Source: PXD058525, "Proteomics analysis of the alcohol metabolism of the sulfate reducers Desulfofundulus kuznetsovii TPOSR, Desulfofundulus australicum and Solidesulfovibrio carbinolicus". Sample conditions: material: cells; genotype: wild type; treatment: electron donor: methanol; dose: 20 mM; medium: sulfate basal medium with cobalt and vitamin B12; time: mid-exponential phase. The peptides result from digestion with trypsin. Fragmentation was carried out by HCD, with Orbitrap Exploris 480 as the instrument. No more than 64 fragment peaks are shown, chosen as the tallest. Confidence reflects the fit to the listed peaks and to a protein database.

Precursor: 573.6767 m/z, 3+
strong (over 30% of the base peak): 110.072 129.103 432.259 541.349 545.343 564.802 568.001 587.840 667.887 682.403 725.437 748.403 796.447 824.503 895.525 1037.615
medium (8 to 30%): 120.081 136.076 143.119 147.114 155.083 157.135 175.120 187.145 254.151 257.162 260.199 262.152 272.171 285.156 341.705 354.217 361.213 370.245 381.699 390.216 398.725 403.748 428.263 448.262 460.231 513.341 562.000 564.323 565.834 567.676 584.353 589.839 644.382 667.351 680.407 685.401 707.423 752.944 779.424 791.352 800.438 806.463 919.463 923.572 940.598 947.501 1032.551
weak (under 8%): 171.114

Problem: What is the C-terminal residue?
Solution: It is arginine (R).

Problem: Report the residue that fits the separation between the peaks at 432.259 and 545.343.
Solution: A residue mass of 113.084, that of leucine or isoleucine (L/I), matches the observed gap of 113.084.

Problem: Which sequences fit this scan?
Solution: RLTGLPSVVNHLAVSR
Conf.: 0.99

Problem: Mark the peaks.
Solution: precursor-NH3(3+) (568.001), y4 (432.259), y5 (545.343), y7 (796.447), H immonium (110.072), b8 (824.503), b5 (541.349), b7 (725.437), y6 (682.403), b10 (1037.615), b11(2+) (587.840), b9 (923.572), y6(2+) (341.705), b7-H2O (707.423), y1 (175.120), y7(2+) (398.725), precursor-H2O(3+) (567.676), b8-H2O(2+) (403.748), b3-NH3 (354.217), y11(2+) (589.839), int GL-CO (143.119), y7-NH3(2+) (390.216), y8(2+) (448.262), y2 (262.152), b12(2+) (644.382), b4 (428.263), y7-NH3 (779.424), int GL (171.114)

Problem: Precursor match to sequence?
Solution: Against the calculated m/z of 573.6723, the error is +7.6 ppm.

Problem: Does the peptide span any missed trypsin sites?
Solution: Number missed: 1, directly after R1.